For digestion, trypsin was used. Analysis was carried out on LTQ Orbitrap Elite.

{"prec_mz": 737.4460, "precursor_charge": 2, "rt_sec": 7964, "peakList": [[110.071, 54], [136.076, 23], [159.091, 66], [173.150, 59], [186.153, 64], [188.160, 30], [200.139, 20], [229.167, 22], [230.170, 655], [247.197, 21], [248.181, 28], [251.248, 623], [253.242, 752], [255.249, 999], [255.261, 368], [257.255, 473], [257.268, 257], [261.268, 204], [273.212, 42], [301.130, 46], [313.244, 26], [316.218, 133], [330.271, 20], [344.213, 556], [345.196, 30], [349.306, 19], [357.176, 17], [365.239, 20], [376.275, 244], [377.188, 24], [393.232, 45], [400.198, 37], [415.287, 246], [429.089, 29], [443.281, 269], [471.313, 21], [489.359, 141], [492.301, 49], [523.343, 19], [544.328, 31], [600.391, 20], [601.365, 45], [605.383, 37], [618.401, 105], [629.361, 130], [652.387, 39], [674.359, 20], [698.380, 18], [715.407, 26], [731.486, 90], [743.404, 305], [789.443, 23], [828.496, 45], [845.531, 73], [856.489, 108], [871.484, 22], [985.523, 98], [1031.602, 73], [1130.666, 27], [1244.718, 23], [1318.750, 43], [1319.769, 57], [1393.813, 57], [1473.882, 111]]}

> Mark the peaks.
[(376.275, "y1"), (489.359, "y2"), (618.401, "y3"), (731.486, "y4"), (845.531, "y5"), (1031.602, "y6"), (1130.666, "y7"), (344.213, "b1"), (443.281, "b2"), (629.361, "b3"), (743.404, "b4"), (856.489, "b5"), (985.523, "b6"), (600.391, "y3-H2O"), (828.496, "y5-NH3"), (316.218, "a1"), (415.287, "a2"), (601.365, "a3"), (715.407, "a4"), (1473.882, "precursor"), (357.176, "int. NIE"), (400.198, "int. VWN"), (159.091, "immonium W"), (230.170, "intact tag")]

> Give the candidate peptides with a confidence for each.
(+229.16)-NVWNIELK(+229.16)
Confidence: very high